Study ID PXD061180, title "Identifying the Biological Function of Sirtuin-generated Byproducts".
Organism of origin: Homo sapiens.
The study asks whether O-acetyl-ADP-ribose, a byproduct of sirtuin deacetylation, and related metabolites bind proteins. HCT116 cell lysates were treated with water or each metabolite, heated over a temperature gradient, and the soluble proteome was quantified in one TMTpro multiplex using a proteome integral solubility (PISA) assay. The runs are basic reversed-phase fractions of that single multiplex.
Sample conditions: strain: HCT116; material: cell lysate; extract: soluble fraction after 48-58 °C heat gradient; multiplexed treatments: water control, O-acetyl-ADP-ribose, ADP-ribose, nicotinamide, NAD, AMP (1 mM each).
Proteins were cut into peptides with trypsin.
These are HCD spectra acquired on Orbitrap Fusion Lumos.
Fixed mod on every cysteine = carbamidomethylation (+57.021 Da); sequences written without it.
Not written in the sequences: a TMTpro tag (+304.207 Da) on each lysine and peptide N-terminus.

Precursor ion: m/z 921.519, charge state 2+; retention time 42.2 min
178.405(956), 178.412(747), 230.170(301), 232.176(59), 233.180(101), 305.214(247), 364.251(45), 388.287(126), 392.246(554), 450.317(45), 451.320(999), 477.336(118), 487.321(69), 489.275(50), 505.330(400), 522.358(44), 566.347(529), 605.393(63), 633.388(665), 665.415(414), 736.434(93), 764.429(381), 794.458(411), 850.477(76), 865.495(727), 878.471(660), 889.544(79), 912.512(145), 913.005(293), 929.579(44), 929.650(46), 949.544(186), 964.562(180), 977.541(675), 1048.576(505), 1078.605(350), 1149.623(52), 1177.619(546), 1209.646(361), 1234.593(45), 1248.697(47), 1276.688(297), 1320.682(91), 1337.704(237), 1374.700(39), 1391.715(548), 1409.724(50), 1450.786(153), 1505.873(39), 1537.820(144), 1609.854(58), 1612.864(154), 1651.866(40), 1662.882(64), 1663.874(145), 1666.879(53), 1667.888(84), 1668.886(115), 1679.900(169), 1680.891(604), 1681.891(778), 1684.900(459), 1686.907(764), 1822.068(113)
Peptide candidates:
1) SIQMNVAEVDK | 99%
Modified residues: only the fixed ones
Bond coverage: 10 of 10
Protein: Small ribosomal subunit protein eS21 (RPS21, P63220)
Organism: Homo sapiens
Specificity: one end was not made by the enzyme
Residues the ladder does not order: none
Identified fragments: 305.214 [cleaved tag], 364.251 [a1], 392.246 [b1], 451.320 [y1], 477.336 [a2], 487.321 [b2-18], 505.330 [b2], 566.347 [y2], 605.393 [a3], 633.388 [b3], 665.415 [y3], 736.434 [a4], 764.429 [b4], 794.458 [y4], 850.477 [a5], 865.495 [y5], 878.471 [b5], 912.512 [prec-18^2+], 913.005 [prec-17^2+], 949.544 [a6], 964.562 [y6], 977.541 [b6], 1048.576 [b7], 1078.605 [y7], 1149.623 [a8], 1177.619 [b8], 1209.646 [y8], 1248.697 [a9], 1276.688 [b9], 1320.682 [y9-17], 1337.704 [y9], 1374.700 [b10-17], 1391.715 [b10], 1450.786 [y10]